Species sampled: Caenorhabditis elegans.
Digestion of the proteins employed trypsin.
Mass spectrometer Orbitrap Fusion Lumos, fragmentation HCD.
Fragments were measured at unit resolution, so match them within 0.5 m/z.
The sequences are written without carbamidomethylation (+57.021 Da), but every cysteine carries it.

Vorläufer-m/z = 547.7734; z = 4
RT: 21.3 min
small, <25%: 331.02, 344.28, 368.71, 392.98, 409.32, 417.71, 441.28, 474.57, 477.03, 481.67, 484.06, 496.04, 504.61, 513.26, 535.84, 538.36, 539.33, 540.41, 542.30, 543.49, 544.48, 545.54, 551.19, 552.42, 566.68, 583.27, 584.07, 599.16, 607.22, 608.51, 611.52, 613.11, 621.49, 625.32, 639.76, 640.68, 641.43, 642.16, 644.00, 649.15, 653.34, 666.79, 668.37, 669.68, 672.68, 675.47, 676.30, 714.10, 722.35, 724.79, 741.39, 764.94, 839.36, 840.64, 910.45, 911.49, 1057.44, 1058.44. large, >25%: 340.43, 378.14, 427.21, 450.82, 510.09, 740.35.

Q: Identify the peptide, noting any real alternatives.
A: RRNEMPPHLFAVSDEAYR (99%)

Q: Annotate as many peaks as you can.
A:
510.09: b8(2+)
450.82: b11(3+)
378.14: b9(3+)
427.21: b3
740.35: y6
566.68: b9(2+)
910.45: y8
441.28: b7(2+)
675.47: b11(2+)
839.36: y7
1057.44: y9
741.39: y6+i
639.76: b10(2+)
543.49: prec-H2O(4+)
653.34: y5
538.36: y4
1058.44: y9+i
911.49: y8+i
722.35: y6-H2O